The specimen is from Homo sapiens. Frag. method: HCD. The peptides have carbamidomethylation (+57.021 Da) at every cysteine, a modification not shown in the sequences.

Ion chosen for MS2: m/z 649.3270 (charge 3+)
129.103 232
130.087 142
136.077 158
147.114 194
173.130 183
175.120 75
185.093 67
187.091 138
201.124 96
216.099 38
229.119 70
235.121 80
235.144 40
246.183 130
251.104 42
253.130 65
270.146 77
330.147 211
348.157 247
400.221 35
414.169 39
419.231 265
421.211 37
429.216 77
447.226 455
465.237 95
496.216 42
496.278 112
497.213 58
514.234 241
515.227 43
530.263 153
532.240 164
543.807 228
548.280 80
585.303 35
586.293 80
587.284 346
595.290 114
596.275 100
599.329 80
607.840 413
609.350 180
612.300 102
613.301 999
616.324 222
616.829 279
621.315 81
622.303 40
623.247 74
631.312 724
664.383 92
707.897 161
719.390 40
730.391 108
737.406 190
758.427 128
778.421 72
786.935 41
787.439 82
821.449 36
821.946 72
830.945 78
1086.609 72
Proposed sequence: DGNSGTSIQSLRPHSYVK [90%]
Modifications: none | Monoisotopic mass: 1944.9654 Da | Mass error: -3.2 ppm | Bonds covered: 10 of 17 | Observed mass: 1944.959 Da
What each peak is:
129.103 232 y1-H2O
130.087 142 y1-NH3
136.077 158 Y immonium
147.114 194 y1
173.130 183 ?
175.120 75 ?
185.093 67 ?
187.091 138 ?
201.124 96 ?
216.099 38 ?
229.119 70 ?
235.121 80 ?
235.144 40 ?
246.183 130 y2
251.104 42 ?
253.130 65 ?
270.146 77 ?
330.147 211 ?
348.157 247 ?
400.221 35 ?
414.169 39 ?
419.231 265 ?
421.211 37 ?
429.216 77 ?
447.226 455 ?
465.237 95 ?
496.216 42 ?
496.278 112 y4
497.213 58 ?
514.234 241 ?
515.227 43 ?
530.263 153 ?
532.240 164 ?
543.807 228 y9 2+
548.280 80 ?
585.303 35 ?
586.293 80 ?
587.284 346 ?
595.290 114 ?
596.275 100 ?
599.329 80 y10-NH3 2+
607.840 413 y10 2+
609.350 180 ?
612.300 102 ?
613.301 999 ?
616.324 222 ?
616.829 279 ?
621.315 81 ?
622.303 40 ?
623.247 74 ?
631.312 724 ?
664.383 92 y11 2+
707.897 161 y12 2+
719.390 40 ?
730.391 108 y6
737.406 190 ?
758.427 128 y13 2+
778.421 72 y14-NH3 2+
786.935 41 y14 2+
787.439 82 ?
821.449 36 y15-H2O 2+
821.946 72 y15-NH3 2+
830.945 78 ?
1086.609 72 y9